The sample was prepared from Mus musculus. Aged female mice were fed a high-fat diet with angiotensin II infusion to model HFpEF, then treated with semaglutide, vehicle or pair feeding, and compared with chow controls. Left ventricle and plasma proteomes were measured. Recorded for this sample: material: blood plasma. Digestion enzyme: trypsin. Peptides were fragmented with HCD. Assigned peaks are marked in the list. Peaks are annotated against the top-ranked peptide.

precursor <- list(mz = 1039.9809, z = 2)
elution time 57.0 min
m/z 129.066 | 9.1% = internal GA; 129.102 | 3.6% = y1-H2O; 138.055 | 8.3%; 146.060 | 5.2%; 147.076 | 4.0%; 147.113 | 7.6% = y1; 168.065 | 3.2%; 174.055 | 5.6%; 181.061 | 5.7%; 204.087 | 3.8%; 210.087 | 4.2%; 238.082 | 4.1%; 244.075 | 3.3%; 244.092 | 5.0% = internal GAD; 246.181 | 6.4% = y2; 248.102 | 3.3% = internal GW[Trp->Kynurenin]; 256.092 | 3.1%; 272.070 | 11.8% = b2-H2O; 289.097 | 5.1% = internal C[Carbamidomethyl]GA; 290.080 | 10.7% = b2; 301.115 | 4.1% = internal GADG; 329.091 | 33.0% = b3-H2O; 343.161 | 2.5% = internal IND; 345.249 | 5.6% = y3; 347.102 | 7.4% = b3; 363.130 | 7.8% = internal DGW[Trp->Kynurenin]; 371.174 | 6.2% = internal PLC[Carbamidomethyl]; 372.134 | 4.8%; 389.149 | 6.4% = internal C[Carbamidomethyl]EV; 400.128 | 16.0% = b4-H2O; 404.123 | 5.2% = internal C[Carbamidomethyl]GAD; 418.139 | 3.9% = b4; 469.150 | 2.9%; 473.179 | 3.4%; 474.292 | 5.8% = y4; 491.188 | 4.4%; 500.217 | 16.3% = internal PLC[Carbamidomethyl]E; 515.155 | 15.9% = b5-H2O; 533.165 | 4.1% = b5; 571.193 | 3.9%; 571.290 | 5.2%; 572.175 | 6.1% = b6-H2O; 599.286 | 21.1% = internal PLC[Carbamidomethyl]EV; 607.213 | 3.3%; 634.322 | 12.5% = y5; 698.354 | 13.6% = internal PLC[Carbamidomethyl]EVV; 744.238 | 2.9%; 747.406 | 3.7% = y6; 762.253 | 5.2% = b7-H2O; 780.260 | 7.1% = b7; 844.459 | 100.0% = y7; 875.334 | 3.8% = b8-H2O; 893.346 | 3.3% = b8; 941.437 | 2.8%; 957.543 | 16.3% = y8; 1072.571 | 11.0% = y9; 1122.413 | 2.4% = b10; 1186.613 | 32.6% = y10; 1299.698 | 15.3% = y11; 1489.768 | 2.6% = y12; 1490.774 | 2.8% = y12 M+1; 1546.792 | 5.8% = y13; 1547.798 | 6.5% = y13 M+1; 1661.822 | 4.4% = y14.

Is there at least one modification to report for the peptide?
Yes. Modification(s): carbamidomethylation on C2, oxidation to kynurenine on W7 and carbamidomethylation on C14.

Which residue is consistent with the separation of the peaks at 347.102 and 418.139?
It works out to 71.037, which fits alanine (A) (residue mass 71.037).

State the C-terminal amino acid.
The residue is lysine (K).

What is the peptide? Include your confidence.
EC[Carbamidomethyl]GADGW[Trp->Kynurenin]INDIPLC[Carbamidomethyl]EVVK
Conf.: probable, 90%